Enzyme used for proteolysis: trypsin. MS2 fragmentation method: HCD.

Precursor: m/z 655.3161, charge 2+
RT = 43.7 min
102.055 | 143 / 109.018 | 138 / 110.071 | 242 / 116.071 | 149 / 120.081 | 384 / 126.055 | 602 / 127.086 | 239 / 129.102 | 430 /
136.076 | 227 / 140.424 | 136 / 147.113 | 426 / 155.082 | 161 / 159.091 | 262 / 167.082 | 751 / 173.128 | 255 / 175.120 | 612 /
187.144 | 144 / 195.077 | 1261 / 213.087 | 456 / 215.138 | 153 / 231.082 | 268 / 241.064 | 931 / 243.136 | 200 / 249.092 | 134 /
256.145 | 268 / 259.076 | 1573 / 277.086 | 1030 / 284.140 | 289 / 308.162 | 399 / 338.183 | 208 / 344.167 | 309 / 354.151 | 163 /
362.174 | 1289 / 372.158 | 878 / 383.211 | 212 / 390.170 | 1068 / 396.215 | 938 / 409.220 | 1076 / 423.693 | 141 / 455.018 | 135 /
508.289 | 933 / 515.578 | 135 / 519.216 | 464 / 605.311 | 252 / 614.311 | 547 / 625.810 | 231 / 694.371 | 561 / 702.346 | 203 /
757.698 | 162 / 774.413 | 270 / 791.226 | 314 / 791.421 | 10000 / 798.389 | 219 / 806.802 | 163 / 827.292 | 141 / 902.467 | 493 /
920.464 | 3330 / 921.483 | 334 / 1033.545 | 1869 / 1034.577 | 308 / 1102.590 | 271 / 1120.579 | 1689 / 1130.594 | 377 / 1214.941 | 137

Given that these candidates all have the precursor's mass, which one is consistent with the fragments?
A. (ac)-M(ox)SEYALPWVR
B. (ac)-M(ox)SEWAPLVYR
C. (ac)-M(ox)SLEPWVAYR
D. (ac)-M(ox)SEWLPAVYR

Option C, (ac)-M(ox)SLEPWVAYR. Compare the matched b and y ions: 4 for A, 5 for B, 13 for C and 6 for D.

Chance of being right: 99%
Ion assignments: [(102.055, "immonium E"), (136.076, "immonium Y"), (159.091, "immonium W"), (175.120, "y1+"), (213.087, "b2-CH4SO+"), (215.138, "LE-CO internal"), (243.136, "LE internal"), (249.092, "a2+"), (256.145, "PW-CO internal"), (259.076, "b2-H2O+"), (277.086, "b2+"), (284.140, "PW internal"), (338.183, "y2+"), (362.174, "a3+"), (372.158, "b3-H2O+"), (383.211, "PWV internal"), (390.170, "b3+"), (396.215, "y6++"), (409.220, "y3+"), (508.289, "y4+"), (519.216, "b4+"), (694.371, "y5+"), (791.421, "y6+"), (920.464, "y7+"), (1033.545, "y8+"), (1120.579, "y9+")]